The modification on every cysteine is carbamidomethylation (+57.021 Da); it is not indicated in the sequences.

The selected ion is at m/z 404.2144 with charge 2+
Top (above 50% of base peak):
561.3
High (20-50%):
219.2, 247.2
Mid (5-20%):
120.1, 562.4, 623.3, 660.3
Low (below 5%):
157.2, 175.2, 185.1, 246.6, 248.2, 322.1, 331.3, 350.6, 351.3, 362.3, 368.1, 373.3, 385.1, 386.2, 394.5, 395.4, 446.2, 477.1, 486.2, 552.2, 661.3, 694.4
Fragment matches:
  331.3 y3 +LAK
  561.3 y5 +DD
  660.3 y6 +V
  247.2 b2 +FV
  219.2 a2
Candidates:
#1 FVDDLAK (0.50)
#2 FVDDIAK (0.50)
These differ only by I and L, which have the same mass.

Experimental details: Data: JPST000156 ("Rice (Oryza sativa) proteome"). Organism(s): Oryza sativa. The proteins underwent trypsin digestion. Data acquired on LTQ Orbitrap. Fragment m/z values are accurate only to about 0.5.